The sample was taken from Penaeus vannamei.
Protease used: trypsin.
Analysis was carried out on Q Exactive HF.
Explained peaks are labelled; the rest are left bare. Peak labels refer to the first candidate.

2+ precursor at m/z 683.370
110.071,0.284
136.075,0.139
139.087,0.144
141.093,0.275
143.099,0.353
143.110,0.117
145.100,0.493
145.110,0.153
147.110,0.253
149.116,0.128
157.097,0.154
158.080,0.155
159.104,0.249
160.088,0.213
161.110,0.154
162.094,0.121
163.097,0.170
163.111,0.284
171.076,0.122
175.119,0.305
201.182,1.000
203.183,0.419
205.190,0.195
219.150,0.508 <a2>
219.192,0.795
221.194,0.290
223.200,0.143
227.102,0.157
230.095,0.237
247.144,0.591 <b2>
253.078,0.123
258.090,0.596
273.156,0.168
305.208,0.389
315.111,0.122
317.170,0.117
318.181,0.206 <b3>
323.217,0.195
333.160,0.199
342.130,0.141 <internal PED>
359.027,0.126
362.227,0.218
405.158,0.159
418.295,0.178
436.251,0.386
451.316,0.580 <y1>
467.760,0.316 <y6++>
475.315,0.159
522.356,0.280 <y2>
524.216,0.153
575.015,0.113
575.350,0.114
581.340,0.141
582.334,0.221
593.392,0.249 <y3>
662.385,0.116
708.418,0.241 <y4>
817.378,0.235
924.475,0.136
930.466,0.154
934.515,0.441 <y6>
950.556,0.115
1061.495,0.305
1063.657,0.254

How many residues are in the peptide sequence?
10 residues long.

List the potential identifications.
VFANPEDAAK[+304.2054]
Certainty: very strong, 99%

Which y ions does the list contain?
y1, y2, y3, y4 and y6.

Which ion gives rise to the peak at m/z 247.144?
Peak at m/z 247.144, assigned b2: the first 2 residues (VF), charge 1+.